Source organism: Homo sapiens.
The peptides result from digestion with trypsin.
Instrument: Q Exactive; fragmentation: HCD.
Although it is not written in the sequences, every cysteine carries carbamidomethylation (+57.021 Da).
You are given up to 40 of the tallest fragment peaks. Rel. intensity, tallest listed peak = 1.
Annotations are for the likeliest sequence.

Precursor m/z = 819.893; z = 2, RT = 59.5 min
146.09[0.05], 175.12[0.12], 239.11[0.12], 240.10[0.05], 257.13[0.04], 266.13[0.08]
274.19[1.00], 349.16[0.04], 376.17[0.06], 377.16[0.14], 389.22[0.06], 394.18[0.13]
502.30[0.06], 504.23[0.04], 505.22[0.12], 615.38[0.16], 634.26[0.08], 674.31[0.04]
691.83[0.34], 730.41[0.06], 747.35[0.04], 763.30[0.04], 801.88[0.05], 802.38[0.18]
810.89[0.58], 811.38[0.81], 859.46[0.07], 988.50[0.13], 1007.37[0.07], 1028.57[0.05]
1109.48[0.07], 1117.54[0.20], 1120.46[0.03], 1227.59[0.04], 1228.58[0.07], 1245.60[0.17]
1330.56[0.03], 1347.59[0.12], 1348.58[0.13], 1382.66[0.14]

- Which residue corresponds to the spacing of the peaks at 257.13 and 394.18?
  The residue matching the gap of 137.05 is histidine (H), residue mass 137.06.

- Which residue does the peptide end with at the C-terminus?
  The residue is arginine (R).

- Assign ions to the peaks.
  175.12 -> y1, 274.19 -> y2, 389.22 -> y3, 502.30 -> y4, 615.38 -> y5, 730.41 -> y6, 859.46 -> y7, 988.50 -> y8, 1117.54 -> y9, 1245.60 -> y10, 1382.66 -> y11, 691.83 -> y11²⁺, 257.13 -> b2, 394.18 -> b3, 1227.59 -> y10-H2O, 1228.58 -> y10-NH3, 747.35 -> y12-NH3²⁺, 239.11 -> b2-H2O, 240.10 -> b2-NH3, 376.17 -> b3-H2O, 377.16 -> b3-NH3, 504.23 -> b4-H2O, 505.22 -> b4-NH3, 634.26 -> b5-NH3, 763.30 -> b6-NH3, 1007.37 -> b8-NH3, 1120.46 -> b9-NH3, 1347.59 -> b11-H2O, 1348.58 -> b11-NH3, 810.89 -> parent-H2O²⁺, 811.38 -> parent-NH3²⁺, 266.13 -> internal QH

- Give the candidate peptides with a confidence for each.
  QQHQEEEDILDVR
Match confidence: near certain

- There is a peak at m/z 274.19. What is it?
  mz=274.19; ion=y2; description=the last 2 residues (VR), charge 1+

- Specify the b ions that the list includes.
  b2 and b3.

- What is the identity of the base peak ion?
  Ion y2 is the peak at m/z 274.19: the last 2 residues (VR), charge 1+.